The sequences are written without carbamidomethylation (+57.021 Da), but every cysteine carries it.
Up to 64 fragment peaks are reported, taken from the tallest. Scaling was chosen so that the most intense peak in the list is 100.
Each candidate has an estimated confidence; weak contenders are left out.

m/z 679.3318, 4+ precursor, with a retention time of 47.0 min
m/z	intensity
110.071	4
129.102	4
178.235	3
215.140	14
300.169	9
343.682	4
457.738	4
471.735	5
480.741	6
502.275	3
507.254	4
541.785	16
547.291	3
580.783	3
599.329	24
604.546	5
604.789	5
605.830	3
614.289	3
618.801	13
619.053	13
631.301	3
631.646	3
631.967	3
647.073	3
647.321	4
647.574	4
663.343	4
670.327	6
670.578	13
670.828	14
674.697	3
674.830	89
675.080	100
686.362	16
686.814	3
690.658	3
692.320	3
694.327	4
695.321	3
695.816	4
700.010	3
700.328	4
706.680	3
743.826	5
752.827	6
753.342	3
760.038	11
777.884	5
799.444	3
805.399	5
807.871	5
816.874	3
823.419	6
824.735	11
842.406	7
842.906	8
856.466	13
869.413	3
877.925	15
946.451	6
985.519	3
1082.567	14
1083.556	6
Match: ELGHCIIHAENDDKPEGLSPNVNR (99%)
Formula: C113H180N36O40S
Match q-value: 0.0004
Precursor neutral mass: 2713.298 Da
Peptide ends: one end was not made by the enzyme
Annotated peaks:
110.071	4	imm. H
129.102	4	unassigned
178.235	3	unassigned
215.140	14	a2
300.169	9	y5++
343.682	4	y6++
457.738	4	unassigned
471.735	5	b8-H2O++
480.741	6	b8++
502.275	3	y4
507.254	4	b9-H2O++
541.785	16	y10++
547.291	3	unassigned
580.783	3	b10++
599.329	24	y5
604.546	5	y21++++
604.789	5	unassigned
605.830	3	y11++
614.289	3	unassigned
618.801	13	y22++++
619.053	13	y22++++ iso1
631.301	3	y17+++
631.646	3	unassigned
631.967	3	unassigned
647.073	3	y23++++
647.321	4	y23++++ iso1
647.574	4	y23++++ iso2
663.343	4	y12++
670.327	6	unassigned
670.578	13	unassigned
670.828	14	unassigned
674.697	3	unassigned
674.830	89	precursor-H2O++++
675.080	100	precursor-NH3++++
686.362	16	y6
686.814	3	b12-NH3++
690.658	3	unassigned
692.320	3	b6-H2O
694.327	4	unassigned
695.321	3	b12++
695.816	4	unassigned
700.010	3	unassigned
700.328	4	unassigned
706.680	3	unassigned
743.826	5	b13-H2O++
752.827	6	b13++
753.342	3	unassigned
760.038	11	y20+++
777.884	5	y14++
799.444	3	y7
805.399	5	b7-H2O
807.871	5	b14-H2O++
816.874	3	b14++
823.419	6	b7
824.735	11	y22+++
842.406	7	y15++
842.906	8	y15++ iso1
856.466	13	y8
869.413	3	y16-NH3++
877.925	15	y16++
946.451	6	y17++
985.519	3	y9
1082.567	14	y10
1083.556	6	unassigned

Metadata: Digest: trypsin. The instrument in this experiment was Orbitrap Fusion Lumos; ions were fragmented by HCD.